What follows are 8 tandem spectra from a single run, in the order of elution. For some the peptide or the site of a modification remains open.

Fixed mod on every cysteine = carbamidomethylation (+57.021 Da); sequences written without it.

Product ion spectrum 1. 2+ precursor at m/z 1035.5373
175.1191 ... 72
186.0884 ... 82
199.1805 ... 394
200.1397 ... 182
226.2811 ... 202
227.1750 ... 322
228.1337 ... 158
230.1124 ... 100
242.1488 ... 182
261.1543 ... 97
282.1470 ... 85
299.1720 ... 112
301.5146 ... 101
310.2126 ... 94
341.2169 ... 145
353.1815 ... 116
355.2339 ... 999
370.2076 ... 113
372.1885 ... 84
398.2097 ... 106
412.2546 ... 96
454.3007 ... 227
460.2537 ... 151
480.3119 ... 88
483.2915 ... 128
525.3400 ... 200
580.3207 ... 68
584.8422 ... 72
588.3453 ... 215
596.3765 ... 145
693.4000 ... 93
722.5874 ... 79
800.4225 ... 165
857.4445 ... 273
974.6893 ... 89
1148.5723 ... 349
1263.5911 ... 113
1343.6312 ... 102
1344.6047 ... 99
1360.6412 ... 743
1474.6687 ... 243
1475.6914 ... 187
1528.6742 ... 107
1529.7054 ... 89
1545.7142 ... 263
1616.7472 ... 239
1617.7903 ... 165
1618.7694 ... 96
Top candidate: INLIAGGERM(ox)VYTRM(ox)TGR [75%]
What each peak is: 175.1191: y1 | 200.1397: a2 | 228.1337: b2 | 341.2169: b3 | 454.3007: b4 | 525.3400: b5 | 1528.6742: y13-NH3 | 1545.7142: y13 | 1616.7472: y14

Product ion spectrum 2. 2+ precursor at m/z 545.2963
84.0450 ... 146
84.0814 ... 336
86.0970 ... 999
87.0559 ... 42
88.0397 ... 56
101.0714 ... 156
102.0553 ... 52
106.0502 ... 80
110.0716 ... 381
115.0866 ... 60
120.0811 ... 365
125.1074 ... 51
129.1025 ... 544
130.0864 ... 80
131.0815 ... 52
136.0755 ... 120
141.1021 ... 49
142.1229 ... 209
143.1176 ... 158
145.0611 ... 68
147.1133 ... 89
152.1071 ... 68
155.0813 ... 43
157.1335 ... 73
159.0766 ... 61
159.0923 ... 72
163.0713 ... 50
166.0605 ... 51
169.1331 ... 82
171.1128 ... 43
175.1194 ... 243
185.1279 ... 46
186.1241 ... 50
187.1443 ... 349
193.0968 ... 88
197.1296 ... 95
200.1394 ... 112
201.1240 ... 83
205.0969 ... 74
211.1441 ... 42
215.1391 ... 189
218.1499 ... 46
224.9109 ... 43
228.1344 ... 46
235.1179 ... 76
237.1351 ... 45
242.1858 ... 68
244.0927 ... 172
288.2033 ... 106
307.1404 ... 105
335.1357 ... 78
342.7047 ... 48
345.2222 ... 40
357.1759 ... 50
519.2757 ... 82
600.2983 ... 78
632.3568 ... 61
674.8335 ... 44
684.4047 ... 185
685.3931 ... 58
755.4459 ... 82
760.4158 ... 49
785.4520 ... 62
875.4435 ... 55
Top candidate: LTDGALKDLGS [80%]
What each peak is: 84.0814: Imm-K-NH3 | 86.0970: Imm-L/I | 88.0397: y1-H2O | 106.0502: y1 | 145.0611: y2-H2O | 163.0713: y2 | 187.1443: a2 | 197.1296: b2-H2O | 215.1391: b2 | 244.0927: internal DGA | 357.1759: internal DGAL | 519.2757: y5 | 632.3568: y6 | 685.3931: y7-H2O | 760.4158: y8 | 875.4435: y9

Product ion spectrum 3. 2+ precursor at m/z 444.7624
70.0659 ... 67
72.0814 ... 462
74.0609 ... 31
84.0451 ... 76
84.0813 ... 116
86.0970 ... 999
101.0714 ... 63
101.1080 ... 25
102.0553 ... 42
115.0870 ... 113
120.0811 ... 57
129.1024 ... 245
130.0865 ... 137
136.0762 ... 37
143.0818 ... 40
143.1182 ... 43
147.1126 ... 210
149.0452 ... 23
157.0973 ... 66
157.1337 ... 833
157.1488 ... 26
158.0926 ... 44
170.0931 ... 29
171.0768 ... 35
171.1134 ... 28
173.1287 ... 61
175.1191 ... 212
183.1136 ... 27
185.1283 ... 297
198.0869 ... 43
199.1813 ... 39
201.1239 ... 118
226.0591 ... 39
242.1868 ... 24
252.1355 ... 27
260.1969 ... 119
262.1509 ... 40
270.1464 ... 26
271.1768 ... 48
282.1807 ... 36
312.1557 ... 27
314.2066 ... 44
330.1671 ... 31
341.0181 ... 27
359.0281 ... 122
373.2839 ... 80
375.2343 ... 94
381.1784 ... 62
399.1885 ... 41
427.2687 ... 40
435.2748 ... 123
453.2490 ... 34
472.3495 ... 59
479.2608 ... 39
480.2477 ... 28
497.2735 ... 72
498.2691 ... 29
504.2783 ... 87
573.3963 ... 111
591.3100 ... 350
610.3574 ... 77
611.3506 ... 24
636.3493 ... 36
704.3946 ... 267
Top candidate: AILSELSR [95%]
What each peak is: 84.0451: Imm-E-H2O | 86.0970: Imm-L/I | 102.0553: Imm-E | 157.1337: a2 | 158.0926: y1-NH3 | 173.1287: internal LS-CO | 175.1191: y1 | 183.1136: internal LS-H2O | 185.1283: b2 | 201.1239: internal LS | 262.1509: y2 | 312.1557: internal LSE-H2O | 314.2066: internal ILS | 330.1671: internal LSE | 375.2343: y3 | 504.2783: y4 | 591.3100: y5 | 704.3946: y6

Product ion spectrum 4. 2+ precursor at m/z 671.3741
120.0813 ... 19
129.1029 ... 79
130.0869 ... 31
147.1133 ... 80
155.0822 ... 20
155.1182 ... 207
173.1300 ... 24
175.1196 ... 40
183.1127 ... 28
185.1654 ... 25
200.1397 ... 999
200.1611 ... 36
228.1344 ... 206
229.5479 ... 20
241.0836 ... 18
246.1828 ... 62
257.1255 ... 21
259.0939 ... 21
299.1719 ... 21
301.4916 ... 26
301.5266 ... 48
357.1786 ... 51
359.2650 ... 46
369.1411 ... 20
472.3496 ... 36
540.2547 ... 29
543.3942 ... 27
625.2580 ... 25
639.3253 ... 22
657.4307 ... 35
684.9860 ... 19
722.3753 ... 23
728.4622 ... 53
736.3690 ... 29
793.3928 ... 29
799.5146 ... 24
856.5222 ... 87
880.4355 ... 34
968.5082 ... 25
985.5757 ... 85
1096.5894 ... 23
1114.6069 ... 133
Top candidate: no confident match

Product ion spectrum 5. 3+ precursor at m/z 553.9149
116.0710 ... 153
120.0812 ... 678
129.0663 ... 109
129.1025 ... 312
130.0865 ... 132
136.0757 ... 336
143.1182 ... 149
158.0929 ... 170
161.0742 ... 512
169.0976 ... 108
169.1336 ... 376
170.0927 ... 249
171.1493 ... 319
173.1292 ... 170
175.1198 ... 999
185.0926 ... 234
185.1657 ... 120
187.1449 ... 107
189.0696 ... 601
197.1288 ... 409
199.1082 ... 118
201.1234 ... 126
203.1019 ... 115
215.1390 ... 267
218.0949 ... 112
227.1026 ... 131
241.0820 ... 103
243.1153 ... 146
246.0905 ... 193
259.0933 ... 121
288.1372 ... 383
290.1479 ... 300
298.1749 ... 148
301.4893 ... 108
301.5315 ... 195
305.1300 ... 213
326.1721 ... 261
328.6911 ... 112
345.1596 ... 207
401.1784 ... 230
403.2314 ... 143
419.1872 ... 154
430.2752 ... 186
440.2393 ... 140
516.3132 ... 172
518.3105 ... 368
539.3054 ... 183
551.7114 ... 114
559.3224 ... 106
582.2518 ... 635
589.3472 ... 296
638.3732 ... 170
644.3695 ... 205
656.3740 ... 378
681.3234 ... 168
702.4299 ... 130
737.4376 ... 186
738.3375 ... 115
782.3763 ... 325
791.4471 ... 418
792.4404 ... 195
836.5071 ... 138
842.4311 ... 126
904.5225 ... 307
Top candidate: none found
Some peaks fit a peptide that may have been co-isolated: ELDPEQLVVVVGHAR (3+, m/z 554.31): 175.1198: y1 | 440.2393: y4 | 539.3054: y5 | 638.3732: y6 | 737.4376: y7 | 836.5071: y8

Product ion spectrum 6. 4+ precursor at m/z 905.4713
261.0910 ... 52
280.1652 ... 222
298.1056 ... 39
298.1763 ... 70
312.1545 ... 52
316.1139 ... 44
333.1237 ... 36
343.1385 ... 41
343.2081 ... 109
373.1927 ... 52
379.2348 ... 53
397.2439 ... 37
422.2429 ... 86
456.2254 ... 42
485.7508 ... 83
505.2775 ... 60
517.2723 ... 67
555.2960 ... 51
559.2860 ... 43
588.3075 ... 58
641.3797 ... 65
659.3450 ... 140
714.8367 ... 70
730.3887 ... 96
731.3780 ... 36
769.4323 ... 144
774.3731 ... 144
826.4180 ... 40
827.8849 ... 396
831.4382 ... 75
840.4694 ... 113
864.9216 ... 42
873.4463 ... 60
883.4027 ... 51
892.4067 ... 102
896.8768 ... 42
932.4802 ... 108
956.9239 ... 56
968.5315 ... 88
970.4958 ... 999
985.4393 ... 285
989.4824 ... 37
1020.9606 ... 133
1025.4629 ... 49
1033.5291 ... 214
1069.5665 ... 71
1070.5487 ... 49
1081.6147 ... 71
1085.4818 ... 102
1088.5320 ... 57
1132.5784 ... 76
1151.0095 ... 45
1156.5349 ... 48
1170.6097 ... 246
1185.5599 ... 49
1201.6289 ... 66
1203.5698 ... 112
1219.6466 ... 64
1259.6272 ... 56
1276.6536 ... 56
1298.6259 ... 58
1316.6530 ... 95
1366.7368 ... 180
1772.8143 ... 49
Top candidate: no reliable match

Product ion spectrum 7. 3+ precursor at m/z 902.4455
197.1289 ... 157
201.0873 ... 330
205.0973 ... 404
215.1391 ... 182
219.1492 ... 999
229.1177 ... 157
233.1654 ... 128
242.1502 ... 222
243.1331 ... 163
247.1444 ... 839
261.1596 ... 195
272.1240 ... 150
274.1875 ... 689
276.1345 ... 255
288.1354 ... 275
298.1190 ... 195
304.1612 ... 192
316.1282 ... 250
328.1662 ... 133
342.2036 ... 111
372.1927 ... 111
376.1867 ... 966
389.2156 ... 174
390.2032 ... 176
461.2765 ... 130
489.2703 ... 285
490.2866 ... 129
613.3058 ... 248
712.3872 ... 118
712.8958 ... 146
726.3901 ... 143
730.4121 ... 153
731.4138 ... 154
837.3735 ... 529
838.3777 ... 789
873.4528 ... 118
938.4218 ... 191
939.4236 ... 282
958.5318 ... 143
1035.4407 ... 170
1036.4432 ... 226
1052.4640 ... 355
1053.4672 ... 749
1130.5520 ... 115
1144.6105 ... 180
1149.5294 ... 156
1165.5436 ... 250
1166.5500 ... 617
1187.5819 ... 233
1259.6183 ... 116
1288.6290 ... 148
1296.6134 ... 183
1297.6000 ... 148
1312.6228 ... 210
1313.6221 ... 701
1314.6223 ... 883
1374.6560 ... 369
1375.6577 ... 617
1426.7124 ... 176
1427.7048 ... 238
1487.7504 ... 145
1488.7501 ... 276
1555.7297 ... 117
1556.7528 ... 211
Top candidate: unassigned
Some peaks fit a peptide that may have been co-isolated: GFAEAESDGIIQISTGGAEFLGGQHSK (3+, m/z 902.77): 205.0973: b2 | 276.1345: b3 | 613.3058: y6 | 726.3901: y7 | 873.4528: y8 | 1130.5520: y11 | 1187.5819: y12 | 1288.6290: y13 | 1375.6577: y14 | 1488.7501: y15

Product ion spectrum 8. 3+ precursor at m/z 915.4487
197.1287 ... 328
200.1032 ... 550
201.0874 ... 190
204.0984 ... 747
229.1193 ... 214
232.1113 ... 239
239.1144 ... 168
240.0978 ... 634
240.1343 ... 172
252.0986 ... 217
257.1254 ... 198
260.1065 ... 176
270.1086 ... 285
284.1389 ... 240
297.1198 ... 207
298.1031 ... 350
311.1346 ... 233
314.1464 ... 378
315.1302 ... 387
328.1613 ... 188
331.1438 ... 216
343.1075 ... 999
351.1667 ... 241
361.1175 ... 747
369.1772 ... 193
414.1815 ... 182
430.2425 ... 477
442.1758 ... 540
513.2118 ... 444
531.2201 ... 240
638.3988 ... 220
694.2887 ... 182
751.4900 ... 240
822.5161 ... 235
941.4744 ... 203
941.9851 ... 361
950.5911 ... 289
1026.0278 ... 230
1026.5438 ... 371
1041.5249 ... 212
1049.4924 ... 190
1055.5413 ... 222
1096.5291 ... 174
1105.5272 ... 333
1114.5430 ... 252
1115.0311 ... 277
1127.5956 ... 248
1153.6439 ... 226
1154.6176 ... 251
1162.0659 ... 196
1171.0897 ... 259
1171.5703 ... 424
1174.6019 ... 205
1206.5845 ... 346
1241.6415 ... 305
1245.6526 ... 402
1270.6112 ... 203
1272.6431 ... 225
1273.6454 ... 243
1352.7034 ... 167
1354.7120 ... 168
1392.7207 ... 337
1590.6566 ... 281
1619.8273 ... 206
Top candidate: unassigned

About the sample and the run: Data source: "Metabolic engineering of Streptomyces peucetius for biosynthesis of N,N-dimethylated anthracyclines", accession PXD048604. This one is from Streptomyces peucetius subsp. caesius. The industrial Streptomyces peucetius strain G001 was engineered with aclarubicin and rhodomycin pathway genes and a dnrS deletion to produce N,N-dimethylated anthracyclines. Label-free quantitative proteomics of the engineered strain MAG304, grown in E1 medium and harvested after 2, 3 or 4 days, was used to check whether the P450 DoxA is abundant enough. The digesting enzyme was trypsin. MS/MS on Q Exactive HF, fragmentation by HCD.